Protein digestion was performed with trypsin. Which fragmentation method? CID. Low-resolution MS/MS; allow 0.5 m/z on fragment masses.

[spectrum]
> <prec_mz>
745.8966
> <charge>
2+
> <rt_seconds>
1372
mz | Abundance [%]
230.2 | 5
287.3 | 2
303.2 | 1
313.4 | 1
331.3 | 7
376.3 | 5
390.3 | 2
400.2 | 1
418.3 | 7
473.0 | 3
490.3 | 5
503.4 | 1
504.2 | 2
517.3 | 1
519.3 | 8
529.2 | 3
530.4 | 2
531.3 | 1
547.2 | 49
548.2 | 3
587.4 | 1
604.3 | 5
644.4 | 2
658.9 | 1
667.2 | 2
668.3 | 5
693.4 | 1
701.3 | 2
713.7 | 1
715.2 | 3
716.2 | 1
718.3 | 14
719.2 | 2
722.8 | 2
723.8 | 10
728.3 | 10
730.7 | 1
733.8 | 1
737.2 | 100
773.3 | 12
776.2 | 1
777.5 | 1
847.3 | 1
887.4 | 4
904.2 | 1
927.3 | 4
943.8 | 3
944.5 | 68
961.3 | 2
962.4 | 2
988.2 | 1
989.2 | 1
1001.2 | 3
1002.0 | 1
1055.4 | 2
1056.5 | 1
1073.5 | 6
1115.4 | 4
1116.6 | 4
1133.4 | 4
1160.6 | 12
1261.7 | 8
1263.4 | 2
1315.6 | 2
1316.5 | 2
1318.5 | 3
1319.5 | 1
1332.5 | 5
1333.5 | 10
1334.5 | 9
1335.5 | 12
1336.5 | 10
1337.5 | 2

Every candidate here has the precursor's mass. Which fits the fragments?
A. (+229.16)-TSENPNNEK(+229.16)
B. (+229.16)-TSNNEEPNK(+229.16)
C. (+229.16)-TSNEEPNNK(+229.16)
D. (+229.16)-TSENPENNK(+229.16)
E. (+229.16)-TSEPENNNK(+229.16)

E, that is, (+229.16)-TSEPENNNK(+229.16).

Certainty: 99%
Annotation: b1 at 331.3 | y1 at 376.3 | b2 at 418.3 | y6++ at 473.0 | y2 at 490.3 | a3 at 519.3 | b3-H2O at 529.2 | b3 at 547.2 | b3 iso1 at 548.2 | y3 at 604.3 | y4 at 718.3 | y4 iso1 at 719.2 | p-H2O++ at 737.2 | b5 at 773.3 | b6 at 887.4 | y6-NH3 at 927.3 | y6 at 944.5 | y7-H2O at 1055.4 | y7 at 1073.5 | b8 at 1115.4 | y8 at 1160.6